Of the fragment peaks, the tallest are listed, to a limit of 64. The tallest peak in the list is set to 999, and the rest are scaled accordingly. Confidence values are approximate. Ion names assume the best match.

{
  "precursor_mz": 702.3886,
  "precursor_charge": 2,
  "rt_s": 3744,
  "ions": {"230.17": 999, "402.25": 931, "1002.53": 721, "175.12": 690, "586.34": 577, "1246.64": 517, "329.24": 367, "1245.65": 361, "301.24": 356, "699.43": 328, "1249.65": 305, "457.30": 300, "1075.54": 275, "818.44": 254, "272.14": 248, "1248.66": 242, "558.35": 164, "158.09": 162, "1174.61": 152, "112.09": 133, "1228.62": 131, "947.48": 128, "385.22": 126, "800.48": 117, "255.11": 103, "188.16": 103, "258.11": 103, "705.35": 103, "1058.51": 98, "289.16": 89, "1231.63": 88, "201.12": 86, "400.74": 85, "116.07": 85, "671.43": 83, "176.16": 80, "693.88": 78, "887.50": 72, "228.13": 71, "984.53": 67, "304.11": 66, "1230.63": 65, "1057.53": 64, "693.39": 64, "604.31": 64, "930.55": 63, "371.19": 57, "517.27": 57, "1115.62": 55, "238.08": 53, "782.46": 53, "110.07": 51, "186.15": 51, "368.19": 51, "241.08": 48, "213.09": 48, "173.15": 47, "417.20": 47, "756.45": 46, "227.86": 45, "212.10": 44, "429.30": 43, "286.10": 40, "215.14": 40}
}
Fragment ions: {"175.12": "y(1) +R", "289.16": "y(2) +N", "402.25": "y(3) +L", "517.27": "y(4) +D", "604.31": "y(5) +S", "705.35": "y(6) +T", "818.44": "y(7) +L", "947.48": "y(8) +E", "1075.54": "y(9) +Q", "329.24": "b(1) +[TMT6plex]-V", "457.30": "b(2) +Q", "586.34": "b(3) +E", "699.43": "b(4) +L", "800.48": "b(5) +T", "887.50": "b(6) +S", "1002.53": "b(7) +D", "1115.62": "b(8) +L", "158.09": "y(1)-NH3", "272.14": "y(2)-NH3", "385.22": "y(3)-NH3", "1057.53": "y(9)-H2O", "1058.51": "y(9)-NH3", "782.46": "b(5)-H2O", "984.53": "b(7)-H2O", "301.24": "a(1)", "429.30": "a(2)", "558.35": "a(3)", "671.43": "a(4)", "693.39": "precursor-H2O²⁺", "693.88": "precursor-NH3²⁺", "215.14": "int LT", "228.13": "int LN", "258.11": "int QE", "286.10": "int TSD-H2O", "304.11": "int TSD", "371.19": "int QEL", "417.20": "int LTSD", "112.09": "R-NH3 immonium", "230.17": "whole tag"}
Peptide: [TMT6plex]-VQELTSDLNR (confidence 0.99)
Modifications: a TMT 6/10/11-plex tag on the N-terminus
Chemical formula: C56[13C]4H103N16[15N]O21
Protein match: Endoplasmic reticulum transmembrane protein (Dmel\CG13887, Q9W0M4)
Position in protein: 176-185
Species: Drosophila melanogaster
Order taken from the database: none

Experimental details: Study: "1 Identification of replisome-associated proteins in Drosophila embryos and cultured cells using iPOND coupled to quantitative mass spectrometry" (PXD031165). The biological material was derived from Drosophila melanogaster. Experimental condition: extract: iPOND streptavidin pull-down of EdU-labelled nascent chromatin; multiplexed conditions: EdU pulse and thymidine chase replicates. Protease for the digest: trypsin. Fragmentation method: HCD.